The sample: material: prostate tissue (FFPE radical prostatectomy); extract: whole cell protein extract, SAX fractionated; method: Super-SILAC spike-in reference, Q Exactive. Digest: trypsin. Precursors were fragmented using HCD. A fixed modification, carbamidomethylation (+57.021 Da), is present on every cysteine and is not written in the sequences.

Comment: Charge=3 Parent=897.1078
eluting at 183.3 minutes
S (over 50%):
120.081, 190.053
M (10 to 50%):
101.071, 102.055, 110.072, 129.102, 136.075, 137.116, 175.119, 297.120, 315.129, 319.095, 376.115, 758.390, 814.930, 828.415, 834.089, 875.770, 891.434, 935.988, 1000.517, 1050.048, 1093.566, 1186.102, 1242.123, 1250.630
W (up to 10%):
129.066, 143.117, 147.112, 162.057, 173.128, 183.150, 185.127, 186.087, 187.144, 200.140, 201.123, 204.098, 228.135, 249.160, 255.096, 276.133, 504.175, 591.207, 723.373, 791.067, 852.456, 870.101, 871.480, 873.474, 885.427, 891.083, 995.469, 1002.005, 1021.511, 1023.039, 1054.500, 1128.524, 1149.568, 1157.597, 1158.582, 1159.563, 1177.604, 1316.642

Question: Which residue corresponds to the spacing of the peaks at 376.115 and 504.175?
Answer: With a residue mass of 128.059, glutamine (Q) matches the gap of 128.060.

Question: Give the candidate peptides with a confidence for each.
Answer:
1. [+42.0106]-M[+15.9949]EGQSVEELLAKAEQDEAEKLQR, probability 0.99

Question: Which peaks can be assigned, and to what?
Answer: imm Q 101.071 | imm E 102.055 | a1 162.057 | y1 175.119 | internal-LA 185.127 | internal-GQ 186.087 | b1 190.053 | internal-AK 200.140 | b2-CH4SO 255.096 | internal-EGQ-H2O 297.120 | internal-EGQ 315.129 | b2 319.095 | b3 376.115 | b4 504.175 | b5 591.207 | y13 2+ 758.390 | y14 2+ 814.930 | y22 3+ 834.089 | y15 2+ 871.480 | y7 873.474 | precursor-CH4SO 3+ 875.770 | precursor-NH3 3+ 891.434 | y16 2+ 935.988 | y17 2+ 1000.517 | y18 2+ 1050.048 | y19 2+ 1093.566 | b20-H2O 2+ 1128.524 | y20 2+ 1157.597 | y21 2+ 1186.102 | y22-NH3 2+ 1242.123 | y22 2+ 1250.630 | y11 1316.642